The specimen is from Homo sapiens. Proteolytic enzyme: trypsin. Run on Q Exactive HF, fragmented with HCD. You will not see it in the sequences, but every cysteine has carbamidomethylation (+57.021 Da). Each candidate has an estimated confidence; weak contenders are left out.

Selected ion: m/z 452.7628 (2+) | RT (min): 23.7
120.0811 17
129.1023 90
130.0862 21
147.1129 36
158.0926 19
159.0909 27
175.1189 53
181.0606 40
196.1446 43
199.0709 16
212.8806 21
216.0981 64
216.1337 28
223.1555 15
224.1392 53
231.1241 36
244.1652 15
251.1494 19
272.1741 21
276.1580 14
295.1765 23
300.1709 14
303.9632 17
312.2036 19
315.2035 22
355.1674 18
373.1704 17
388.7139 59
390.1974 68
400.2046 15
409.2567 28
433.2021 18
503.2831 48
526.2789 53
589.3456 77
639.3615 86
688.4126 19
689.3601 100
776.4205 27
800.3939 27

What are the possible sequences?
KHLGFFR
Confidence in the match: 95%
Alternative assignments: none

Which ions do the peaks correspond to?
- 175.1189: y1
- 526.2789: y4
- 639.3615: y5
- 776.4205: y6
- 388.7139: y6²⁺
- 158.0926: y1-NH3
- 120.0811: Imm-F

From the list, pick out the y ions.
y1, y4, y5 and y6.

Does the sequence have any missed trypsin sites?
1, namely after K1.

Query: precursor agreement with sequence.
+3.5 ppm, based on a calculated m/z of 452.7612.

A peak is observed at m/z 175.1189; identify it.
The annotation at m/z 175.1189 is y1, which stands for the last residue (R), charge 1+.